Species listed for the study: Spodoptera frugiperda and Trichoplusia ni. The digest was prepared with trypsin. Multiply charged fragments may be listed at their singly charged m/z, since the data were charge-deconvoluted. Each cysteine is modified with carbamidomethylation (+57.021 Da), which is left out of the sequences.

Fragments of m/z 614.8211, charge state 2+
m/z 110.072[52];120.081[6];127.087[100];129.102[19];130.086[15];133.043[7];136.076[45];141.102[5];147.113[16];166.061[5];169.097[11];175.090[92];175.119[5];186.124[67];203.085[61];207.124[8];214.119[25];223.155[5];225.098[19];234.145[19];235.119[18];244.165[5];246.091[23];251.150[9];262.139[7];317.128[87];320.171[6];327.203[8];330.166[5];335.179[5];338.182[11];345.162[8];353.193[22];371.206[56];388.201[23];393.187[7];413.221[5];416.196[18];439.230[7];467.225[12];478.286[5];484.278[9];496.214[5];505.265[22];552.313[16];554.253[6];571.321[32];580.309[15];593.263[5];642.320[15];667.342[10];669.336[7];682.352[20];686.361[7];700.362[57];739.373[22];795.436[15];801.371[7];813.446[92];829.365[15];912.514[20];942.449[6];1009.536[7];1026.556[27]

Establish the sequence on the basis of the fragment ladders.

Precursor m/z 614.8211, charge 2+, neutral mass 1227.628 Da.

y ladder as read from the C-terminus, with water plus a proton (19.018) as the base:
y1 147.113: +128.095 = K
y2 234.145: +87.032 = S
y3 371.206: +137.061 = H
y5 571.321: +200.115 = a gap that fits L/I + S, or T + V (order open)
y6 700.362: +129.041 = E
y7 813.446: +113.084 = L/I
y8 912.514: +99.068 = V
y9 1026.556: +114.042 = N
From the last y ion to the whole peptide (MH+): 202.08 = a gap that fits A + M, or D + S, or T + T (order open)

Starting from a proton (1.007), the b series reads from the N-terminus:
b2 203.085: +202.078 = a gap that fits A + M, or D + S, or T + T (order open)
b3 317.128: +114.043 = N
b4 416.196: +99.068 = V

These singly charged ions give only part of the sequence: <gap 202.078>NVLE<gap 200.115>HSK. L is written for L/I.

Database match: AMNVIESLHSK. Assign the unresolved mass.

202.078 = AM (calculated 202.078)
200.115 = SL (calculated 200.116)
Peptide mass: 1227.628 Da (calculated).

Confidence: high
Peak annotations:
813.45	y7
175.09	a2
317.13	b3
186.12	NV-CO internal
203.09	b2
700.36	y6
371.21	y3
110.07	H immonium
571.32	y5
1026.56	y9
214.12	NV internal
246.09	MN internal
388.20	a4
505.27	y9-NH3++
353.19	y3-H2O
682.35	y6-H2O
912.51	y8
225.10	HS internal
234.15	y2
129.10	y1-H2O
416.20	b4
147.11	y1
795.44	y7-H2O
130.09	y1-NH3
467.23	ESLH internal
338.18	SLH internal
251.15	LH internal
327.20	NVI internal
1009.54	y9-NH3
320.17	SLH-H2O internal
330.17	IES internal
223.16	LH-CO internal